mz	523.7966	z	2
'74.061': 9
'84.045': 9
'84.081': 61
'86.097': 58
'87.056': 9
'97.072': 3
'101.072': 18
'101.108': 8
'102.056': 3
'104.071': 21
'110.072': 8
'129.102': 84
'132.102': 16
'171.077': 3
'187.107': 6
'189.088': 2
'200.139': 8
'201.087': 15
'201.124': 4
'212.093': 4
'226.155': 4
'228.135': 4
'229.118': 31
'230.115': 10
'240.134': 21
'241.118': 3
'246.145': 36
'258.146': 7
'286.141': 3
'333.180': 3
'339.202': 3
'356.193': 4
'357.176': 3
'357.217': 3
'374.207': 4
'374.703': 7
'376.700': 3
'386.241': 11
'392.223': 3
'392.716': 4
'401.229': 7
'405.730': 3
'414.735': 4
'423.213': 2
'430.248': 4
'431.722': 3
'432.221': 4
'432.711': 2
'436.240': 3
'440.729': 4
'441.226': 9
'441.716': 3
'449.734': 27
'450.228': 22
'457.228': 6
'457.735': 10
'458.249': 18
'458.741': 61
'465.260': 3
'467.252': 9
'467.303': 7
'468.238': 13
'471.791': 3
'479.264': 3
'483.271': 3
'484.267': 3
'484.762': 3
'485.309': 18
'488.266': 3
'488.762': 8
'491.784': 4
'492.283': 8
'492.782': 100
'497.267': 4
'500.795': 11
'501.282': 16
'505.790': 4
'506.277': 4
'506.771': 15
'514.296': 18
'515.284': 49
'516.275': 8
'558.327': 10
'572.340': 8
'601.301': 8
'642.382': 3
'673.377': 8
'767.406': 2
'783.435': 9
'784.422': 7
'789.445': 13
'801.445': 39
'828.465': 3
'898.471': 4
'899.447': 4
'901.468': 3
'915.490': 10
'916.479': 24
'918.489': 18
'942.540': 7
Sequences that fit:
- KEKVSTQNL: 0.99
PTMs: none; Molecular formula: C44H79N13O16; Share of listed intensity explained: 47%; Backbone bonds with an ion: 8 of 8; Organism: Homo sapiens; Neutral mass: 1045.579 Da; Residues whose order the peaks leave open: none
Fragment matches: 74.061: Imm-T, 84.045: Imm-E-H2O, 84.081: Imm-K-NH3, 86.097: Imm-L/I, 87.056: Imm-N, 101.072: Imm-Q, 101.108: a1, 102.056: Imm-E, 132.102: y1, 228.135: y2-H2O, 229.118: y2-NH3, 240.134: b2-H2O, 241.118: b2-NH3, 246.145: y2, 258.146: b2, 339.202: EKV-H2O internal, 356.193: y3-H2O, 357.176: y3-NH3, 357.217: EKV internal, 374.207: y3, 386.241: b3, 392.223: b7-H2O++, 392.716: b7-NH3++, 401.229: b7++, 449.734: b8-NH3++, 458.249: b8++, 467.303: b4-H2O, 485.309: b4, 515.284: parent-NH3++, 572.340: b5, 783.435: b7-H2O, 784.422: b7-NH3, 789.445: y7, 801.445: b7, 898.471: b8-NH3, 901.468: y8-NH3, 915.490: b8, 918.489: y8

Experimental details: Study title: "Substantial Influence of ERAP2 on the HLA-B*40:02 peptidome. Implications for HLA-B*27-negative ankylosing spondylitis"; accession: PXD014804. Derived from Homo sapiens. Sample conditions: strain: HMy2.C1R transfected with HLA-B*40:02; material: B lymphoblastoid cells; extract: HLA class I-bound peptides (W6/32 immunoaffinity, acid elution). The spectra come from peptides that were not subjected to protease digestion. Tandem mass spectra were obtained on Q Exactive by means of HCD fragmentation.